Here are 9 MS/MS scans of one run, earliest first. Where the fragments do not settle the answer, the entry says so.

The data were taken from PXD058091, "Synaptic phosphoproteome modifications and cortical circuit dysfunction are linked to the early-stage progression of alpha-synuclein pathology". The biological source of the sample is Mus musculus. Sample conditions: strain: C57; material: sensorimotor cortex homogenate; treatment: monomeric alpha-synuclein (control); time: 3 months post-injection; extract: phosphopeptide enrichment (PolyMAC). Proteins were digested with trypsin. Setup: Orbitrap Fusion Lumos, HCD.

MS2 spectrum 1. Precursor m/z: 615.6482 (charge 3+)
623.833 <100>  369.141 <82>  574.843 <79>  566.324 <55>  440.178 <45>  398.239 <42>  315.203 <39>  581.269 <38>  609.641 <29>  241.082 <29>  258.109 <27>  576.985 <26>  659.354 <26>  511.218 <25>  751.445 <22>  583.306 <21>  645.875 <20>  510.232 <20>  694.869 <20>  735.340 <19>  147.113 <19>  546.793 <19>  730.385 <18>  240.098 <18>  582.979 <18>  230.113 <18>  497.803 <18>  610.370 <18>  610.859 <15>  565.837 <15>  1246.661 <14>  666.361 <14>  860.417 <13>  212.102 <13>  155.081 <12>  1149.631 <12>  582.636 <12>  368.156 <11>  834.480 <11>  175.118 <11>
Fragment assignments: 147.113 is y1 +K, 315.203 is y3 +PA, 546.793 is y10^2, 1246.661 is y12 +PG, 623.833 is y12^2, 659.354 is y13^2 +A, 694.869 is y14^2 +A, 730.385 is y15^2 +A, 258.109 is b2 +QE, 398.239 is y4-98, 497.803 is y10-98^2, 574.843 is y12-98^2, 610.370 is y13-98^2, 645.875 is y14-98^2, 240.098 is b2-18, 241.082 is b2-17, 368.156 is b3-18, 369.141 is b3-17, 440.178 is b4-17, 510.232 is b5-18, 511.218 is b5-17, 581.269 is b6-18, 735.340 is b8-18, 666.361 is b14-18^2, 230.113 is a2, 609.641 is precursor-18^3, 155.081 is internal-PG
Best hit: QEQAAAPGPAATKKT[Phospho]PAK
Estimated probability: 95%
Alternatives: QEQAAAPGPAAT[Phospho]KKTPAK (5%)
Localization is not certain.
Taxon: Mus musculus; Order not fixed by the main ion series: Q1-E2, P7-G8, P9-T15, P16-A17

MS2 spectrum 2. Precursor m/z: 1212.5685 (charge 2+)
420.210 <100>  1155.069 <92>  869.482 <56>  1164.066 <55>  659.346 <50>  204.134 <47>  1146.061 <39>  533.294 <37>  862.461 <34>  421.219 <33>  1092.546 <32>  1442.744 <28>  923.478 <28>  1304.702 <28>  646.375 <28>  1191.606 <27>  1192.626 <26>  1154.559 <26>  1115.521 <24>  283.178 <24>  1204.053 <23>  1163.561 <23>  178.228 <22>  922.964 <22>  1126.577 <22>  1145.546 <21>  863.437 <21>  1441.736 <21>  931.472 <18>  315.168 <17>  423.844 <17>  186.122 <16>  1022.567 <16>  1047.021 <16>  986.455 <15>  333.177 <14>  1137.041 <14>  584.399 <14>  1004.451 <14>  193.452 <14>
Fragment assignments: 204.134 is y2 +GK, 333.177 is y3 +E, 420.210 is y4 +S, 533.294 is y5 +I, 646.375 is y6 +L, 1092.546 is y10, 1191.606 is y11 +V, 1304.702 is y12 +L, 1441.736 is y13 +H, 862.461 is y16^2 +PGK, 315.168 is y3-18, 1163.561 is precursor-98^2, 1204.053 is precursor-17^2, 283.178 is internal-PGK, 1164.066 is precursor-98^2 13C, 1442.744 is y13 13C
Best hit: ESTESS[Phospho]PGKHLVTSEELISEGK
Estimated probability: 30%
Alternatives: ESTES[Phospho]SPGKHLVTSEELISEGK (25%); ES[Phospho]TESSPGKHLVTSEELISEGK (20%); EST[Phospho]ESSPGKHLVTSEELISEGK (15%)
Localization is not certain.
Taxon: Mus musculus

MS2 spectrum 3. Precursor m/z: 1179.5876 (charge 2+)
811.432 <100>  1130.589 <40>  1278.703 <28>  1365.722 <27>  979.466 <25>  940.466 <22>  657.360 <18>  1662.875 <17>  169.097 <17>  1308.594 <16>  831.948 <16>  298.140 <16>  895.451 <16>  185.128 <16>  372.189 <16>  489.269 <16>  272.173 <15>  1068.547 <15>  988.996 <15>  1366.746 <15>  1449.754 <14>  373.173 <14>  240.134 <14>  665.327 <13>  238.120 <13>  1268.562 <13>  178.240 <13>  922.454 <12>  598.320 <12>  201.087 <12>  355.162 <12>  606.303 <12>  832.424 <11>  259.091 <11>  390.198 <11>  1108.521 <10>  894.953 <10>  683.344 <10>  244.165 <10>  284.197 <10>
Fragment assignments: 390.198 is y3 +QDK, 489.269 is y4 +V, 657.360 is y6 +PA, 811.432 is y8 +PG, 940.466 is y9 +E, 1278.703 is y12 +PLK, 1365.722 is y13 +S, 1662.875 is y16 +PAE, 831.948 is y16^2, 185.128 is b2 +AL, 284.197 is b3 +V, 372.189 is y3-18, 373.173 is y3-17, 922.454 is y9-18, 894.953 is y18-98^2, 988.996 is y20-98^2, 598.320 is b7-98, 895.451 is b10-98, 1449.754 is b15-98, 1130.589 is precursor-98^2, 169.097 is internal-PA, 201.087 is internal-AE, 298.140 is internal-PAE
Best hit: ALVTSGS[Phospho]PAESPLKEPGPAVQDK
Estimated probability: 95%
Taxon: Mus musculus; Order not fixed by the main ion series: A1-L2, T4-S7, P8-E10, P12-K14, P16-G17, P18-A19, Q21-K23

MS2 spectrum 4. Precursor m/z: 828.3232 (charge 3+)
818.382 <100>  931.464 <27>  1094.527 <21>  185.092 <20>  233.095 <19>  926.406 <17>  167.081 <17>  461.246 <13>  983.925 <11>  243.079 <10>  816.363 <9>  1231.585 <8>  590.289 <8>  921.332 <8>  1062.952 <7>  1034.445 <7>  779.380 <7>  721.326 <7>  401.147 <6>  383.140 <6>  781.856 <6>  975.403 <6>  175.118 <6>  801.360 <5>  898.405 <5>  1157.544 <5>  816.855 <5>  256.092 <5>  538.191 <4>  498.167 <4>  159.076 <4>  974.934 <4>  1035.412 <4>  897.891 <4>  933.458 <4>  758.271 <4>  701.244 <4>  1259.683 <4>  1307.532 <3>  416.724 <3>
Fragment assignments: 175.118 is y1 +R, 461.246 is y4 +GQT, 590.289 is y5 +E, 721.326 is y6 +M, 818.382 is y7 +P, 931.464 is y8 +L, 1094.527 is y9 +Y, 1231.585 is y10 +H, 801.360 is y7-17, 816.363 is y14-98^2, 897.891 is y15-98^2, 926.406 is y16-98^2, 1034.445 is y18-98^2, 1062.952 is y19-98^2, 243.079 is b2-18, 401.147 is b4-18, 233.095 is a2, 159.076 is internal-GT
Best hit: EMGTDGYS[Phospho]DSEHYLPMEGQTR
Estimated probability: 85%
Alternatives: EMGTDGYSDS[Phospho]EHYLPMEGQTR (10%)
Localization is not certain.
Order not fixed by the main ion series: E1-E11, G18-T20

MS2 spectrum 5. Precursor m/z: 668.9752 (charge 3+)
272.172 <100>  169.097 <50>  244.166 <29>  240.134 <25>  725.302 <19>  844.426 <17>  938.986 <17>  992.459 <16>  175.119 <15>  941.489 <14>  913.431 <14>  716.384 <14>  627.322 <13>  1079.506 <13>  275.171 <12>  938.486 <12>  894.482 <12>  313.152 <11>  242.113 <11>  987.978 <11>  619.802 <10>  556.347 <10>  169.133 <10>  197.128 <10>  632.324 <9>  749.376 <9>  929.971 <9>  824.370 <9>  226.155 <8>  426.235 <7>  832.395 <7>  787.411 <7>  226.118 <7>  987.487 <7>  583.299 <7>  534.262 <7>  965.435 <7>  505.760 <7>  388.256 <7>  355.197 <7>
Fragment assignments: 175.119 is y1 +R, 272.172 is y2 +P, 725.302 is y6, 824.370 is y7 +V, 992.459 is y9 +PA, 627.322 is y6-98, 894.482 is y9-98, 965.435 is y18-18^2, 832.395 is b9-18
Best hit: GSEGYLAATYPAVGQTS[Phospho]PR
Estimated probability: 85%
Alternatives: something unlisted (15%)
Taxon: Mus musculus; Order not fixed by the main ion series: G1-Y10, P11-A12, G14-S17

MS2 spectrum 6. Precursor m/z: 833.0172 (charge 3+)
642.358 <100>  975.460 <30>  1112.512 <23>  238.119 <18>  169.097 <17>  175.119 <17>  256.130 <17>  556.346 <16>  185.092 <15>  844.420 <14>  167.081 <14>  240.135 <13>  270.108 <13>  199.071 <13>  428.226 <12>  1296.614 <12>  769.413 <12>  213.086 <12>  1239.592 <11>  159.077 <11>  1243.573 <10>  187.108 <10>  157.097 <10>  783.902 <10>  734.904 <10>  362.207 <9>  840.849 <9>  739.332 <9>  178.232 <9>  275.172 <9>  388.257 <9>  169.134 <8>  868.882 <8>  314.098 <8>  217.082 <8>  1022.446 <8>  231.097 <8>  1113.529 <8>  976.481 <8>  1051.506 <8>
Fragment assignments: 175.119 is y1 +R, 642.358 is y5, 975.460 is y8 +SMD, 1112.512 is y9 +H, 1243.573 is y10 +M, 739.332 is y12^2 +SF, 868.882 is y15^2 +GSD, 159.077 is b2 +AS, 270.108 is b3-18
Best hit: ASETEENGSDSFMHSMDPQLER
Estimated probability: 90%
Taxon: Mus musculus; Order not fixed by the main ion series: A1-S2, E3-N7, G8-D10, S11-F12, S15-D17, P18-E21

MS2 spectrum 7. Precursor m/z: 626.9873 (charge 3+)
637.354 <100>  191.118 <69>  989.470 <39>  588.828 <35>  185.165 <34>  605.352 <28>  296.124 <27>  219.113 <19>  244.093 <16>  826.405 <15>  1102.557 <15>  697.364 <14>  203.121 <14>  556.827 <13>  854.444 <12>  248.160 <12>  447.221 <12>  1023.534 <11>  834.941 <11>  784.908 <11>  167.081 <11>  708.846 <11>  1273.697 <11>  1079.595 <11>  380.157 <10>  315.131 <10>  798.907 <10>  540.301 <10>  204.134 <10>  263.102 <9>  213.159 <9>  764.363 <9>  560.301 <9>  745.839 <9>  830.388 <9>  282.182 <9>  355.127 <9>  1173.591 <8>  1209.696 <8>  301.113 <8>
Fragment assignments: 854.444 is y8, 1079.595 is y10 +PK, 540.301 is y10^2, 588.828 is y11^2 +P, 1273.697 is y12 +P, 637.354 is y12^2, 213.159 is b2 +LV, 380.157 is b3 +S[Phospho], 556.827 is y11-64^2, 1209.696 is y12-64, 605.352 is y12-64^2, 784.908 is y15-98^2, 282.182 is b3-98, 185.165 is a2
Best hit: LVS[Phospho]PEPPPKGFLVM[Oxidation]GSK
Estimated probability: 90%
Taxon: Mus musculus; Order not fixed by the main ion series: L1-V2, P4-E5, P8-K9, G10-K17

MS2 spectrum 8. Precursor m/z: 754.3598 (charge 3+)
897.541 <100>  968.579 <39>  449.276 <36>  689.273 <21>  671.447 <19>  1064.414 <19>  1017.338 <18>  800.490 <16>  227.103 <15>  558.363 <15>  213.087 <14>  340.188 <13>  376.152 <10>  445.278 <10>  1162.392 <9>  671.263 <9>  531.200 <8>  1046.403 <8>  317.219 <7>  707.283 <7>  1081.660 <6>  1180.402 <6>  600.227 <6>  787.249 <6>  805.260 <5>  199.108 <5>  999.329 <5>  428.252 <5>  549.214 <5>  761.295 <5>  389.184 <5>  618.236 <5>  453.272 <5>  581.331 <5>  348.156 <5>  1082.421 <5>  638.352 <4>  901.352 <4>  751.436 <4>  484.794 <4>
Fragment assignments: 317.219 is y3 +GLK, 445.278 is y4 +Q, 558.363 is y5 +L, 671.447 is y6 +I, 800.490 is y7 +E, 897.541 is y8 +P, 449.276 is y8^2, 968.579 is y9 +A, 484.794 is y9^2, 1081.660 is y10 +I, 805.260 is b7, 1017.338 is b9 +PD, 1180.402 is b10 +Y, 428.252 is y4-17, 389.184 is b4-98, 549.214 is b5-98, 707.283 is b7-98, 787.249 is b7-18, 999.329 is b9-18, 1082.421 is b10-98, 1162.392 is b10-18, 199.108 is internal-TP, 213.087 is internal-PD, 227.103 is internal-PE, 340.188 is internal-PEI, 376.152 is internal-PDY, 453.272 is internal-PEIL, 581.331 is internal-PEILQ, 638.352 is internal-PEILQG
Best hit: AS[Phospho]TFC[Carbamidomethyl]GTPDYIAPEILQGLK
Estimated probability: 55%
Alternatives: AST[Phospho]FC[Carbamidomethyl]GTPDYIAPEILQGLK (30%); ASTFC[Carbamidomethyl]GT[Phospho]PDYIAPEILQGLK (10%)
Localization is not certain.
Taxon: Mus musculus

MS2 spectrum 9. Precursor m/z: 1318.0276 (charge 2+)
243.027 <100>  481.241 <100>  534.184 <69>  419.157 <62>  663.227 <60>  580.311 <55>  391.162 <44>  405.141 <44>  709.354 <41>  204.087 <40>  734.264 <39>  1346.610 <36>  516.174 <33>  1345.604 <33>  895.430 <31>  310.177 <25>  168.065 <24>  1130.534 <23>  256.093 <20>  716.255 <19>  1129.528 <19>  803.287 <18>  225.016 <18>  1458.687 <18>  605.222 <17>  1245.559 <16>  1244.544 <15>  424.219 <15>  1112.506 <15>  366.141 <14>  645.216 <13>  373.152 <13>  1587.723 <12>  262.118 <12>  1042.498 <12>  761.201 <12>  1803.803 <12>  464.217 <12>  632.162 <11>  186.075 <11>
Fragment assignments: 310.177 is y2 +YK, 424.219 is y3 +N, 481.241 is y4 +G, 580.311 is y5 +V, 709.354 is y6 +E, 895.430 is y7 +W, 1042.498 is y8 +F, 1129.528 is y9 +S, 1244.544 is y10 +D, 1345.604 is y11 +T, 1458.687 is y12 +I, 1587.723 is y13 +E, 1803.803 is y15 +SE, 632.162 is b5, 761.201 is b6 +E, 464.217 is y4-17, 1112.506 is y9-17, 256.093 is b3-98, 419.157 is b4-98, 534.184 is b5-98, 663.227 is b6-98, 734.264 is b7-98, 1130.534 is y9 13C, 1346.610 is y11 13C
Best hit: [Acetyl]-SGS[Phospho]YDEASEEITDSFWEVGNYK
Estimated probability: 65%
Alternatives: [Acetyl]-S[Phospho]GSYDEASEEITDSFWEVGNYK (35%)
Localization is not certain.
Taxon: Mus musculus